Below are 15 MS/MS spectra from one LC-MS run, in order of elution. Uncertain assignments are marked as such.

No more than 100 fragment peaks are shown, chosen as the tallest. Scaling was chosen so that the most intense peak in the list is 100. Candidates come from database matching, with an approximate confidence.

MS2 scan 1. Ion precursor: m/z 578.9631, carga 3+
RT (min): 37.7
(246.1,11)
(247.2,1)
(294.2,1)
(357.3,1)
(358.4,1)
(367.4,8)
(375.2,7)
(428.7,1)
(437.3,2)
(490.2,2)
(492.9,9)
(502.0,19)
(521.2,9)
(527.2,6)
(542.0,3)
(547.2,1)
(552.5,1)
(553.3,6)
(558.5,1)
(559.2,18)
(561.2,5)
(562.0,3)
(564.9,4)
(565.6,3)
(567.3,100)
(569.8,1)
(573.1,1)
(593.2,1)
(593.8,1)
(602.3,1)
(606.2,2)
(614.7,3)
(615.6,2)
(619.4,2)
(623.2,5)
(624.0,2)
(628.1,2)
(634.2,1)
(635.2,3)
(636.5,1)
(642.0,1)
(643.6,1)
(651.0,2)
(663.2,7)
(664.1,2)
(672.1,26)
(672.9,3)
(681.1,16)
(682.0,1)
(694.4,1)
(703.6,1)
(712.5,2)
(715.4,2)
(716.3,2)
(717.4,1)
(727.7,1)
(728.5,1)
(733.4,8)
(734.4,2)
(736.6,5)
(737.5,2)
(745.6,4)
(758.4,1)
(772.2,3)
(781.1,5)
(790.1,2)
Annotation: y2 (246.1), y3 (375.2), y4 (490.2), y7^2+ (437.3), y8^2+ (502.0), y9^2+ (559.2), b6 (733.4), b11^2+ (681.1), b12^2+ (745.6), b13^3+ (521.2), y8-H2O^2+ (492.9), b6-H2O (715.4), b6-NH3 (716.3), b11-H2O^2+ (672.1), b6-NH3 13C (717.4), b6 13C (734.4)
Candidates:
1. HRRPADENIRDEAR - 0.99
Calculated monoisotopic mass: 1733.8670 Da | Matched intensity: 39% | Source protein: threonine synthase (KIW84_058014, A0A9D4X2Q2) | Precursor neutral mass: 1733.867 Da

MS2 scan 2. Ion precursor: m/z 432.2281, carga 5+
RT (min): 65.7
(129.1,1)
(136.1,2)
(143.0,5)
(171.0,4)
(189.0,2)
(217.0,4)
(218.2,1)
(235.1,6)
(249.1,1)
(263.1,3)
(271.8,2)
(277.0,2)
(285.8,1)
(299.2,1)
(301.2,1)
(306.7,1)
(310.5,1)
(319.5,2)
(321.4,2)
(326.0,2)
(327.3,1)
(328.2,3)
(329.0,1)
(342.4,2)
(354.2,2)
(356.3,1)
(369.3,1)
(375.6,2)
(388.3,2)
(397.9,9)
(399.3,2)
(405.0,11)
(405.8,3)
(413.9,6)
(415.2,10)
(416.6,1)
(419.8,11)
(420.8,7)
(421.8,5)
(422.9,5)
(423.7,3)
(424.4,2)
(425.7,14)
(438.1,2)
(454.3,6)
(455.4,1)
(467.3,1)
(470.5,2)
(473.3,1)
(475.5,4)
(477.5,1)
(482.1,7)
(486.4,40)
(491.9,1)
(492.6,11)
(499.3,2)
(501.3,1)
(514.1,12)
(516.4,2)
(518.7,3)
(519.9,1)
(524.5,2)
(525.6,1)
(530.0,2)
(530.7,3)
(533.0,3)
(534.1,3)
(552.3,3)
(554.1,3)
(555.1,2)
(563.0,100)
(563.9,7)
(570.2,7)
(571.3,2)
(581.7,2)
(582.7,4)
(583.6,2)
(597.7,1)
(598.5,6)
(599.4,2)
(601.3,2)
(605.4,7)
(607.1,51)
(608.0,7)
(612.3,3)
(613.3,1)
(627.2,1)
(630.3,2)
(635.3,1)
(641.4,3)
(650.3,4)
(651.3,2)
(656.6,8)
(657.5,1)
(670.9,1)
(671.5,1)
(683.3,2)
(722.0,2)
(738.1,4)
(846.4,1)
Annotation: y4 (454.3), y5 (601.3), y10^2+ (607.1), y10^3+ (405.0), y12^3+ (492.6), b2 (217.0), b5 (499.3), b6 (570.2), b7 (683.3), y12-H2O^3+ (486.4), b6-H2O (552.3), b14-NH3^3+ or b14-H2O^3+ (514.1), y4 13C (455.4), b6 13C (571.3)
Candidates:
1. SEKPGAIYVPRDENFGHLK - 0.50
2. SEKPGALYVPRDENFGHLK - 0.50
Precursor neutral mass: 2156.104 Da

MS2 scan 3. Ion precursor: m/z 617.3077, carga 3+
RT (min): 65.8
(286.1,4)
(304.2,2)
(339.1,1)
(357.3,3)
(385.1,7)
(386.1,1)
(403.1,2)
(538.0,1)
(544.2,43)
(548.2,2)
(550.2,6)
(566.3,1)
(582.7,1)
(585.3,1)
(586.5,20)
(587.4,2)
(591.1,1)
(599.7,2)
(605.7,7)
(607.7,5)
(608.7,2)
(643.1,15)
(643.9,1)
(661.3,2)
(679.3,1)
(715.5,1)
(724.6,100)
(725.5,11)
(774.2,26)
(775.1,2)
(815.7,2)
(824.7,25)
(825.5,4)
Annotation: y10^2+ (586.5), y11^2+ (643.1), y12^2+ (724.6), y13^2+ (774.2), y14^2+ (824.7), y14^3+ (550.2), b3 (304.2), y14-H2O^3+ (544.2), b3-H2O (286.1), b4-H2O (385.1), b6-H2O (661.3), b4-H2O 13C (386.1)
Candidates:
1. SDTVYLPRDESFGHVK - 0.90
Calculated monoisotopic mass: 1848.9006 Da | Matched intensity: 82% | Precursor neutral mass: 1848.901 Da

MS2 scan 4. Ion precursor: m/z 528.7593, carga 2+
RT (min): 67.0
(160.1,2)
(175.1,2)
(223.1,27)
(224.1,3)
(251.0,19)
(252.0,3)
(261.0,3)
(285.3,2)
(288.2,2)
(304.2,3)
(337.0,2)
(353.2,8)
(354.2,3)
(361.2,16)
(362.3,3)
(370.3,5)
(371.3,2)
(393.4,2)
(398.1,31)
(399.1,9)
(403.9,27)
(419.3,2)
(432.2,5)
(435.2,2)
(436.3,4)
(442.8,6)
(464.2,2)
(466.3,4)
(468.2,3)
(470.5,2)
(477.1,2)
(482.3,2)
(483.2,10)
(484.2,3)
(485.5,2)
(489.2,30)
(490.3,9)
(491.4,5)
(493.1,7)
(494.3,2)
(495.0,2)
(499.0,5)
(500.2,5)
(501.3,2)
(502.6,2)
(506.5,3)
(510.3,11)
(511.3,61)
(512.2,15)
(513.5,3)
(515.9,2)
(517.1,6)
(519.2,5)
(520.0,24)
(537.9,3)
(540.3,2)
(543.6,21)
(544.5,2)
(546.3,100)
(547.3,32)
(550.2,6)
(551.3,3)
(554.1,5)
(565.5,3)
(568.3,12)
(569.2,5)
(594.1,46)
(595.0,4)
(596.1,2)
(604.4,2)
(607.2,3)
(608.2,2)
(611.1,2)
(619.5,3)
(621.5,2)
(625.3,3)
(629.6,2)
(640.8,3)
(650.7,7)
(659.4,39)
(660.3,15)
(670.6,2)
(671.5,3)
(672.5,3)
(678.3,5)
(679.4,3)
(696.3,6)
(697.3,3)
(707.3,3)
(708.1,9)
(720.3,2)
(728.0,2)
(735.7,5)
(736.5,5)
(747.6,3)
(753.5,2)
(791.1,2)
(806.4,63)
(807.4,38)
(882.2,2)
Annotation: y1 (175.1), y2 (304.2), y3 (361.2), y4 (432.2), y5 (489.2), y6 (546.3), y7 (659.4), y8 (806.4), y8^2+ (403.9), b2 (251.0), b3 (398.1), b4 (511.3), b5 (568.3), b6 (625.3), b7 (696.3), b4-H2O (493.1), b5-H2O (550.2), b7-H2O (678.3), a2 (223.1), a3 (370.3), a4 (483.2), p-H2O^2+ (520.0), y3 13C (362.3), b3 13C (399.1), y5 13C (490.3), b4-H2O 13C (494.3), b4 13C (512.2), y6 13C (547.3), b5-H2O 13C (551.3), b5 13C (569.2), y7 13C (660.3), b7-H2O 13C (679.4), b7 13C (697.3), y8 13C (807.4)
Candidates:
1. SYFLGGAGER - 0.99
Calculated monoisotopic mass: 1055.5036 Da | Matched intensity: 70% | Source protein: Chalcone-flavonone isomerase family protein (KIW84_066406, A0A9D5ADT0) | Precursor neutral mass: 1055.504 Da

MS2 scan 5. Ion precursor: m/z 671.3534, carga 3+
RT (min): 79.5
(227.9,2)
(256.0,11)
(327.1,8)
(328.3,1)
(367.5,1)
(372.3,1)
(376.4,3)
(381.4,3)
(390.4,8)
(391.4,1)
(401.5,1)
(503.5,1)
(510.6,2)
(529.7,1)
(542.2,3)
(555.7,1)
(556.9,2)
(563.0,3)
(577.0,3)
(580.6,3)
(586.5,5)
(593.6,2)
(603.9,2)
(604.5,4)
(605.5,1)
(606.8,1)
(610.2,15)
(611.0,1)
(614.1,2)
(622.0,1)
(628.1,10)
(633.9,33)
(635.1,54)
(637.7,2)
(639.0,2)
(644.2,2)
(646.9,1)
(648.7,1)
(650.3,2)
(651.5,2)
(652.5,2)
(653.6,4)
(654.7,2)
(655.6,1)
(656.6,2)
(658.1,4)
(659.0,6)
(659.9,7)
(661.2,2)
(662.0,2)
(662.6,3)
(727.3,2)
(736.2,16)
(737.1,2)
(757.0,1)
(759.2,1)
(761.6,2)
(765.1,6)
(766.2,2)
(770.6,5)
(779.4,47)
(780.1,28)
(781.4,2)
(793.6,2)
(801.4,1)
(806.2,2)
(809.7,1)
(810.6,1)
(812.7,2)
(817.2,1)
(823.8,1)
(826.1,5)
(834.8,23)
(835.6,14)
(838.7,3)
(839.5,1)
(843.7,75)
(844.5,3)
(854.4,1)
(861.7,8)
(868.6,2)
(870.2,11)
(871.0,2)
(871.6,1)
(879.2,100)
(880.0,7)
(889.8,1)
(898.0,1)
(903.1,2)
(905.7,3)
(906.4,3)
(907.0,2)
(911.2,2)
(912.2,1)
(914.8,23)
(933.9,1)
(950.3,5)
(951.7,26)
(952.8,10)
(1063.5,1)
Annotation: y3 (390.4), y12^2+ (736.2), y13^2+ (779.4), y14^2+ (843.7), y15^2+ (879.2), y16^2+ (914.8), y16^3+ (610.2), y17^2+ (950.3), y17^3+ (633.9), b3 (256.0), b4 (327.1), b6 (542.2), b8 (727.3), y15-H2O^2+ (870.2), y14-H2O^2+ or y14-NH3^2+ (834.8), y3 13C (391.4)
Candidates:
1. (ac)-AAAAQSNAELLEWPKKDK - 0.99
Calculated monoisotopic mass: 2011.0375 Da | Matched intensity: 54% | Source protein: Lactoylglutathione lyase (KIW84_014886, A0A9D5BP87) | Precursor neutral mass: 2011.038 Da

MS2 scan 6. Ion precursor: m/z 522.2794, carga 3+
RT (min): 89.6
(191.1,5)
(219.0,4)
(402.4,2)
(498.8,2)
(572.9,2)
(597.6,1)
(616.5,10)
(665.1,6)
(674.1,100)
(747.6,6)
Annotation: y7^2+ (402.4), y11^2+ (616.5), y12^2+ (674.1), y13^2+ (747.6), b2 (219.0), a2 (191.1)
Candidates:
1. AFDSLLDSLQEKAK - 0.90
Calculated monoisotopic mass: 1563.8144 Da | Matched intensity: 93% | Source protein: Transaldolase (KIW84_036279, A0A9D5B6T3) | Precursor neutral mass: 1563.816 Da

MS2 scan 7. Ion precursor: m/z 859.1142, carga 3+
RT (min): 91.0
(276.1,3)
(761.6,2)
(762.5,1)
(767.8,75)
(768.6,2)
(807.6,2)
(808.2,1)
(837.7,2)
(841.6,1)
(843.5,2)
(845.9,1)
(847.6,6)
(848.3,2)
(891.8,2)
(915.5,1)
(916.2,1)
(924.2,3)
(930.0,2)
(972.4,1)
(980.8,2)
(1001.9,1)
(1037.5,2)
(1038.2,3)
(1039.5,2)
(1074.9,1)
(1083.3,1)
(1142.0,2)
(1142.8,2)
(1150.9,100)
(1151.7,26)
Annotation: y16^2+ (924.2), y20^2+ (1150.9), y20^3+ (767.8), b2 (276.1)
Candidates:
1. FQPENLQQNQTIFDKVNELAAK - 0.60
Precursor neutral mass: 2574.321 Da

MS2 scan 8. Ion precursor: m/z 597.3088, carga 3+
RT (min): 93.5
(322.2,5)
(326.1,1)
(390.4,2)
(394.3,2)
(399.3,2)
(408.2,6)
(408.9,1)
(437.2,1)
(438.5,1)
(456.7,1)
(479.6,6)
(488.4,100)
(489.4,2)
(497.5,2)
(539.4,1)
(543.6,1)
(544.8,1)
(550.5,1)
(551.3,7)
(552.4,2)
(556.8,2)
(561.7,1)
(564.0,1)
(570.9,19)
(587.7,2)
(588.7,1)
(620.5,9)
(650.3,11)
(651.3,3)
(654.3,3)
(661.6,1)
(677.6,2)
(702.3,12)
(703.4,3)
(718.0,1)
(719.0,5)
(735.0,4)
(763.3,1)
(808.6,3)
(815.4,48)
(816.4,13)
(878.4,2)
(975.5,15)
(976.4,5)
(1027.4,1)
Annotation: y2 (322.2), y4 (551.3), y5 (650.3), y7 (878.4), y8 (975.5), y8^2+ (488.4), b6 (702.3), b7 (815.4), b7^2+ (408.2), b10^2+ (570.9), b11^2+ (620.5), b12^2+ (677.6), b13^2+ (735.0), y4 13C (552.4), y5 13C (651.3), b6 13C (703.4), b7 13C (816.4), y8 13C (976.4)
Candidates:
1. RLSTDEIPDIVNDFR - 0.99
Calculated monoisotopic mass: 1788.9006 Da | Matched intensity: 84% | Source protein: 12-oxophytodienoate reductase 11 (PsOPR5, Q76FR9) | Precursor neutral mass: 1788.905 Da

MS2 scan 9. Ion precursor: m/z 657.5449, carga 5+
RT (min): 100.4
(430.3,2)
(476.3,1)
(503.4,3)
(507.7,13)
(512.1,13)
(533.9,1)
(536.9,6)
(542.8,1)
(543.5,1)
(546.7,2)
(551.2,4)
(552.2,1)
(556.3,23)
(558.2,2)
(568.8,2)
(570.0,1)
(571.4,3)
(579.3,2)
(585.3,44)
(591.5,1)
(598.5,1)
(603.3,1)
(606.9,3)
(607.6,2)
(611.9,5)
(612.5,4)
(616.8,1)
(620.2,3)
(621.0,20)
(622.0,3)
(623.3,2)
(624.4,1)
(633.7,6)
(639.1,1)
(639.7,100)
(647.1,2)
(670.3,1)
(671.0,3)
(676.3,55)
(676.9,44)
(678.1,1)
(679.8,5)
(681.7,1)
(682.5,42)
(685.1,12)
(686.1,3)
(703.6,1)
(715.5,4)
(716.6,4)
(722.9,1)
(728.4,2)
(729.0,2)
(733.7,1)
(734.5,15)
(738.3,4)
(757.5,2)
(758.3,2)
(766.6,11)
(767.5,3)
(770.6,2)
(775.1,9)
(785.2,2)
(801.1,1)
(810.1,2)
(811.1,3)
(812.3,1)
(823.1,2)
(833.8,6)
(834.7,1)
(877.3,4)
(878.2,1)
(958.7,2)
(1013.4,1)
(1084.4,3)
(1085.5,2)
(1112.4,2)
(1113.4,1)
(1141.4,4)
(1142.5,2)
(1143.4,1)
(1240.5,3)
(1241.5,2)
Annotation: y15^2+ (833.8), y15^3+ (556.3), y16^2+ (877.3), y16^3+ (585.3), y17^2+ (958.7), y17^3+ (639.7), y18^3+ (682.5), b9^2+ (507.7), b10 (1084.4), b11 (1141.4), b11^2+ (571.4), b12 (1240.5), b12^2+ (621.0), b13^2+ (685.1), b14^2+ (766.6), b15^2+ (810.1), y13^2+ or y20^3+ (734.5), b10 13C (1085.5), b11 13C (1142.5), b12 13C (1241.5)
Candidates:
1. GMFSFLKDSAGVQYSPTLQAHAEKVFGLVR - 0.90
Calculated monoisotopic mass: 3282.6860 Da | Matched intensity: 56% | Precursor neutral mass: 3282.688 Da

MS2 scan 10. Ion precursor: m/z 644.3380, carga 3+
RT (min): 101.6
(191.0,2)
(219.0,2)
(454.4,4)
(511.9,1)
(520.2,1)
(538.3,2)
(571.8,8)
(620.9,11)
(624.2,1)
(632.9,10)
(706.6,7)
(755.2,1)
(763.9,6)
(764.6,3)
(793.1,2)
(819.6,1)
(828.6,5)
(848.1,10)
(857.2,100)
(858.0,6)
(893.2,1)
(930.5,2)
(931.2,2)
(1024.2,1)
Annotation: y4 (538.3), y7^2+ (454.4), y10^2+ (632.9), y11^2+ (706.6), y12^2+ (763.9), y13^2+ (828.6), y14^2+ (857.2), y14^3+ (571.8), y15^3+ (620.9), b2 (219.0), y14-H2O^2+ (848.1), a2 (191.0)
Candidates:
1. AFGEDFLEDKLKPFFK - 0.99
Calculated monoisotopic mass: 1929.9877 Da | Matched intensity: 88% | Source protein: Protein disulfide-isomerase (KIW84_057702, A0A9D4X3V5) | Precursor neutral mass: 1929.992 Da

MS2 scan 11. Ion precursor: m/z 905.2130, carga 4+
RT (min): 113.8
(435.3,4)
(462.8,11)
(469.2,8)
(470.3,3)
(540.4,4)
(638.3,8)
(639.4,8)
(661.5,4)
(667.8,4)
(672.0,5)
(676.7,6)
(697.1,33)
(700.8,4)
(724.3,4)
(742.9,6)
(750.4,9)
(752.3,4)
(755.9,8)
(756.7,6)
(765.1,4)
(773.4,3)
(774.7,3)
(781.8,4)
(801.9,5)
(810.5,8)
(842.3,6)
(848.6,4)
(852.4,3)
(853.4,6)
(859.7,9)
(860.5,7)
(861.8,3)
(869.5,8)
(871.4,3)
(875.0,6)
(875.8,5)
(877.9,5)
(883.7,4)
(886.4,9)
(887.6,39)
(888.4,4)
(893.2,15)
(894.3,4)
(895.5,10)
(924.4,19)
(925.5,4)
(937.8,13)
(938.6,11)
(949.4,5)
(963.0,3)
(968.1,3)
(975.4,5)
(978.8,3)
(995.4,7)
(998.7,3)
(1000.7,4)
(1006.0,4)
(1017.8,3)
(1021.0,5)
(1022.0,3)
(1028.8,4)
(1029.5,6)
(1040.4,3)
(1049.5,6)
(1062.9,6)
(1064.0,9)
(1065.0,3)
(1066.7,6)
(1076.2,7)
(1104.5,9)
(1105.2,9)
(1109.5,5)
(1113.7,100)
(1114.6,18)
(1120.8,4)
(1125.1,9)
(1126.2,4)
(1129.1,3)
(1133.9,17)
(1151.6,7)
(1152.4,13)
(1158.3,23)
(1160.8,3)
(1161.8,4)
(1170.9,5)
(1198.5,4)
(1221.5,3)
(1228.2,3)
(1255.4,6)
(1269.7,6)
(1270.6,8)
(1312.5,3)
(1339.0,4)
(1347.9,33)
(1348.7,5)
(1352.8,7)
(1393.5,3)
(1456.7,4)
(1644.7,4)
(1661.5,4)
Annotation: y4 (540.4), y8 (924.4), y8^2+ (462.8), y10 (1109.5), y12^2+ (697.1), y19^2+ (1028.8), y21^2+ (1133.9), b16^2+ (859.7), b18^2+ (937.8), b21^2+ (1113.7), b25^2+ (1347.9), b32^3+ (1158.3), b21-H2O^2+ (1104.5), y8 13C (925.5)
Candidates:
1. SSGQFHAYTLMEPIGVVGHITPWNAPSSIFFVK - 0.99
Calculated monoisotopic mass: 3616.8177 Da | Matched intensity: 36% | Source protein: Aldehyde dehydrogenase 1 (KIW84_070386, A0A9D4VG67) | Precursor neutral mass: 3616.823 Da

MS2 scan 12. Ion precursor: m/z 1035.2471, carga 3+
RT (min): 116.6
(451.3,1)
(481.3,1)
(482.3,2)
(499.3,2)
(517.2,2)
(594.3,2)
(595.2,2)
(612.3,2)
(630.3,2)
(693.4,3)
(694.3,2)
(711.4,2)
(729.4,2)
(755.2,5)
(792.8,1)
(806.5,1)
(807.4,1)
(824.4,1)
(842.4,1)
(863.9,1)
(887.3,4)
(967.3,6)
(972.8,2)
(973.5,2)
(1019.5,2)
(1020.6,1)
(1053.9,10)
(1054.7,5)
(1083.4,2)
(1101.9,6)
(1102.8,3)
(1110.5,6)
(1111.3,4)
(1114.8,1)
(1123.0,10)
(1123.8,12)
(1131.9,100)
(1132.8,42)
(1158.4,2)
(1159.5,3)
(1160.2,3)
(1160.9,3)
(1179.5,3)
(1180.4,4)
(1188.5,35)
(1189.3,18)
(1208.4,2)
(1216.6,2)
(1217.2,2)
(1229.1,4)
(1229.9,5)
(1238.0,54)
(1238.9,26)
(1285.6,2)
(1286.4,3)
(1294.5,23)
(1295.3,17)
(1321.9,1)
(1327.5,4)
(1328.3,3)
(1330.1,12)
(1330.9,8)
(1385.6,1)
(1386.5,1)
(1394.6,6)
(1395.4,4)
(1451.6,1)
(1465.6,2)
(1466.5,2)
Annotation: y15^3+ (595.2), y19^2+ (1131.9), y20^2+ (1188.5), y21^2+ (1238.0), y22^2+ (1294.5), y23^2+ (1330.1), y24^2+ (1394.6), y25^3+ (972.8), b24^2+ (1327.5), b7-H2O (711.4), y19-H2O^2+ or y19-NH3^2+ (1123.0)
Candidates:
1. STQEAIVLPPWVALAVRPRPGVWEYLR - 0.90
Calculated monoisotopic mass: 3102.7131 Da | Matched intensity: 49% | Precursor neutral mass: 3102.719 Da

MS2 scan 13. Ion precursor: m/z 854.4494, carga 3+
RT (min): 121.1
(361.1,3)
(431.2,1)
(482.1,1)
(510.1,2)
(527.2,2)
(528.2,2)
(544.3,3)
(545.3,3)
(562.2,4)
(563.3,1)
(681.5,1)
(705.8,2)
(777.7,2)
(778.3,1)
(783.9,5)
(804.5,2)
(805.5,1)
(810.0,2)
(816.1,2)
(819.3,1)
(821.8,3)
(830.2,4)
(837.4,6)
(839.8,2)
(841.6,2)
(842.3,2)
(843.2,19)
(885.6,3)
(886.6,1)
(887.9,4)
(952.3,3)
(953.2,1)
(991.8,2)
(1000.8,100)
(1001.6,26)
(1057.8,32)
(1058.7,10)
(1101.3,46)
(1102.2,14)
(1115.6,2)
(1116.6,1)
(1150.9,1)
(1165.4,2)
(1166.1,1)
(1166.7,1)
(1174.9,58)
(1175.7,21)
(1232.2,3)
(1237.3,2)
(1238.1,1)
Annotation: y8 (885.6), y16^2+ (887.9), y17^2+ (952.3), y19^2+ (1057.8), y20^2+ (1101.3), y21^2+ (1174.9), b3 (361.1), b5 (562.2), y18^2+ or y9 (1000.8), b5 13C (563.3), y8 13C (886.6)
Candidates:
1. VNFSNPEDAIEVFVDGFPVKIPK - 0.90
Calculated monoisotopic mass: 2560.3213 Da | Matched intensity: 61% | Source protein: NADH dehydrogenase [ubiquinone] iron-sulfur protein 1, mitochondrial (KIW84_053522, A0A9D4WSZ6) | Precursor neutral mass: 2560.326 Da

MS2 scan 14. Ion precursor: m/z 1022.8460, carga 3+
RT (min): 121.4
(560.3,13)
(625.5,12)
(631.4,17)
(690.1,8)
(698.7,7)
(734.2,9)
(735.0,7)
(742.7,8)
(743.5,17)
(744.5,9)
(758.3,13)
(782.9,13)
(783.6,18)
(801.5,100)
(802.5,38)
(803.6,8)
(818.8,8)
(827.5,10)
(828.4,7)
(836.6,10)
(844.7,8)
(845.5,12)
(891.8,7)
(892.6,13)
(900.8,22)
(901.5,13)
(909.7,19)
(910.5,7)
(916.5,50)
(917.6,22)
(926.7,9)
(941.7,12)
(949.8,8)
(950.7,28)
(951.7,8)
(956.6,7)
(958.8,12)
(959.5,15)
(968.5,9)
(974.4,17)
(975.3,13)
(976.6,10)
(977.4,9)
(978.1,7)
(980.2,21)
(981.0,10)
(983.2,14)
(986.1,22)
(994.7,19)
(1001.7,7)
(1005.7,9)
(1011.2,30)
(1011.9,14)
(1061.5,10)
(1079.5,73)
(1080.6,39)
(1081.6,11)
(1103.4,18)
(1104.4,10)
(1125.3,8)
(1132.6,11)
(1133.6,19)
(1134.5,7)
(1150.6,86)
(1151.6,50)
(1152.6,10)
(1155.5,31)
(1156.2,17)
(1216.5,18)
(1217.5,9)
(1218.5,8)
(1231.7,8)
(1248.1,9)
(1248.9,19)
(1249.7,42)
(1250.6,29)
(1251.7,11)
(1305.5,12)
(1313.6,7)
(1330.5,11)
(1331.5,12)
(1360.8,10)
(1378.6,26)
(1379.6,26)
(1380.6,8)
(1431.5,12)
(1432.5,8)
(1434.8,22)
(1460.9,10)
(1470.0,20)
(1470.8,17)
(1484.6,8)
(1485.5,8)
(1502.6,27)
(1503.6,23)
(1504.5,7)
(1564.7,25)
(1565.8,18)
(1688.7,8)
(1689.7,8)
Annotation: y5 (560.3), y6 (631.4), y7 (744.5), y8 (801.5), y9 (916.5), y10 (1079.5), y11 (1150.6), y12 (1249.7), y12^2+ (625.5), y13 (1378.6), y13^2+ (690.1), y14 (1564.7), y14^2+ (782.9), y21^2+ (1155.5), y22^2+ (1248.1), y26^3+ (956.6), y27^2+ (1470.0), b7 (758.3), b9 (974.4), b10 (1103.4), b11 (1216.5), b12 (1330.5), b14 (1502.6), b15 (1688.7), b15^2+ (844.7), y11-H2O (1132.6), b12-NH3 (1313.6), b17-H2O^2+ (949.8), b20^2+ or y11-NH3 (1133.6), b27^2+ or y27-H2O^2+ (1460.9), y8 13C (802.5), y9 13C (917.6), b9 13C (975.3), y10 13C (1080.6), b10 13C (1104.4), y11 13C (1151.6), b11 13C (1217.5), y12 13C (1250.6), y13 13C (1379.6), b14 13C (1503.6), y14 13C (1565.8), b15 13C (1689.7)
Candidates:
1. KASGNNWSEELNTAWEVAYDGLATAIKK - 0.99
Calculated monoisotopic mass: 3065.5094 Da | Matched intensity: 59% | Precursor neutral mass: 3065.516 Da

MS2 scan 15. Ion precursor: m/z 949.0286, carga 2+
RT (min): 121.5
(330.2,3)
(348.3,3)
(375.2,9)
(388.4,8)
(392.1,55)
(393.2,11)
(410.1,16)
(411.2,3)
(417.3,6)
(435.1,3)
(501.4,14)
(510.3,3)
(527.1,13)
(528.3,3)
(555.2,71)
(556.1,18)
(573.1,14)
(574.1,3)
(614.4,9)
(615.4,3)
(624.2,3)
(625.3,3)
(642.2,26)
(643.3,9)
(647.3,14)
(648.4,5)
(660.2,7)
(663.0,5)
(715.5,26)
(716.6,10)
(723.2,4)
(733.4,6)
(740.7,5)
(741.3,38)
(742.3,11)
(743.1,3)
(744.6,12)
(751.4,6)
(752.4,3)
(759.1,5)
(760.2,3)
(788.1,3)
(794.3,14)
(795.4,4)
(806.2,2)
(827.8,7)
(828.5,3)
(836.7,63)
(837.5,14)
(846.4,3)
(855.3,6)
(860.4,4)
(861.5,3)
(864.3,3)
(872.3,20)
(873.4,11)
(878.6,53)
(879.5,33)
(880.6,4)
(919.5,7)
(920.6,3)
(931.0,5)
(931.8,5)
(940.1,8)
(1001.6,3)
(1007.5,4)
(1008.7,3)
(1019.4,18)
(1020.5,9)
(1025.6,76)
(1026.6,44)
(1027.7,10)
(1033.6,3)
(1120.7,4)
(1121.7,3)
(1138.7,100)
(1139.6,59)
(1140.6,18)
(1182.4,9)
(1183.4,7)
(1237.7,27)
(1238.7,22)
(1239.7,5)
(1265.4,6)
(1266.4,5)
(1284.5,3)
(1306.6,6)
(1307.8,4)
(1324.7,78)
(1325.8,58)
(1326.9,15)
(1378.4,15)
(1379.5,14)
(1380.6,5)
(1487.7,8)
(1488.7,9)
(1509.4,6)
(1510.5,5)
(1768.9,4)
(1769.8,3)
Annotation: y3 (388.4), y4 (501.4), y5 (614.4), y6 (715.5), y7 (878.6), y8 (1025.6), y9 (1138.7), y10 (1237.7), y11 (1324.7), y11^2+ (663.0), y12^2+ (744.6), y14^2+ (836.7), b4 (410.1), b5 (573.1), b6 (660.2), b7 (759.1), b8 (872.3), b9 (1019.4), b10 (1182.4), y7-H2O (860.4), y8-H2O (1007.5), y9-H2O (1120.7), y15-NH3 (1768.9), b4-H2O (392.1), b5-H2O (555.2), b6-H2O (642.2), b7-H2O (741.3), b8-NH3 (855.3), p-H2O^2+ (940.1), b4-H2O 13C (393.2), b4 13C (411.2), b5 13C (574.1), y5 13C (615.4), b6-H2O 13C (643.3), y6 13C (716.6), b7 13C (760.2), b8 13C (873.4), y7 13C (879.5), y8-H2O 13C (1008.7), b9 13C (1020.5), y8 13C (1026.6), y9 13C (1139.6), b10 13C (1183.4), y10 13C (1238.7), y11 13C (1325.8), y15-NH3 13C (1769.8)
Candidates:
1. (pyro)-QNPSYSVLFYTIILKK - 0.99
Calculated monoisotopic mass: 1896.0397 Da | Matched intensity: 76% | Precursor neutral mass: 1896.043 Da

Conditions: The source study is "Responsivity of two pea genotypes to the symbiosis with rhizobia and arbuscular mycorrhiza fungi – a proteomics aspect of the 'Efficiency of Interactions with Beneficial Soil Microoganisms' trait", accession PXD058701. Source organism: Lathyrus oleraceus. Proteins were proteolysed with trypsin. Fragmentation by CID; spectra measured on LTQ Orbitrap. Fragment masses are of low resolution, good to about 0.5 m/z.